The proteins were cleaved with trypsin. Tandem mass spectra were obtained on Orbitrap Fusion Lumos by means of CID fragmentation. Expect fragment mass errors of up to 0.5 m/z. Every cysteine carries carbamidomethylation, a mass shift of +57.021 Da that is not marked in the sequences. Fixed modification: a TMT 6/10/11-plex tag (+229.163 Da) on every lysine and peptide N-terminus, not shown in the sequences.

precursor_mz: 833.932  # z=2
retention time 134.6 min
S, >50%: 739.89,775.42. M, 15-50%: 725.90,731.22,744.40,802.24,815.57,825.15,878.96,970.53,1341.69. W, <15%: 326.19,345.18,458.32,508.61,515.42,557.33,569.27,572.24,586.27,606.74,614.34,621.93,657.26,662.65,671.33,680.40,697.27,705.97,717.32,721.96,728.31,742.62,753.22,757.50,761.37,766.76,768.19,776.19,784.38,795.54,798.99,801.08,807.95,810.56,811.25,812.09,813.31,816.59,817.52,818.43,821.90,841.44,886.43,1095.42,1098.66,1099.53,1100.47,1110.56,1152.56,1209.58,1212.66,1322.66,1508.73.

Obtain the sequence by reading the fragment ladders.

Precursor m/z 833.932, charge 2+, neutral mass 1665.849 Da.

y ladder, starting at 19.018 for water plus a proton, read from the C-terminus:
y 326.19: +307.17 = a gap that may be C(+57.02) + F, or C(+57.02) + M(+15.99) (this step gives no order)
y 569.27: +243.08 = a gap that may be D + Q, or E + N, or G + W, or R + S (this step gives no order)
y 697.27: +128.00 = Q
y 1110.56: +413.29 = a gap, left open
y 1209.58: +99.02 = V
y 1322.66: +113.08 = L/I
What remains between the final y ion and the whole peptide (MH+)? 344.20 = D with the terminal +229.16

b ladder, read from the N-terminal end, beginning with a proton (1.007):
b1 345.18: +344.17 = D with the terminal +229.16
b2 458.32: +113.14 = L/I
b3 557.33: +99.01 = V
b4 614.34: +57.01 = G
b5 728.31: +113.97 = N
b6 841.44: +113.13 = L/I
b7 970.53: +129.09 = E
b8 1098.66: +128.13 = Q
b9 1212.66: +114.00 = N
b10 1341.69: +129.03 = E
Delta mass, final b ion to full peptide (MH+ minus water): 307.16 = a gap that may be C(+57.02) + F, or C(+57.02) + M(+15.99) (this step gives no order)

Sequence with mass gaps: DLVGNLEQNE<307.17>. Any L could be I.

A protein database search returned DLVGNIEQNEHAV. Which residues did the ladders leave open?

The gap of 307.17 is HAV, calculated 307.164.
The peptide's calculated mass is 1665.853 Da.

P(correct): 99%
Identified fragments: 326.19: y3, 569.27: y5, 697.27: y6, 1110.56: y10, 1209.58: y11, 1322.66: y12, 345.18: b1, 458.32: b2, 557.33: b3, 614.34: b4, 728.31: b5, 841.44: b6, 970.53: b7, 1098.66: b8, 1212.66: b9, 1341.69: b10, 739.89: b11 2+, 775.42: b12 2+, 680.40: y6-NH3, 825.15: precursor-H2O 2+, 1099.53: b8 13C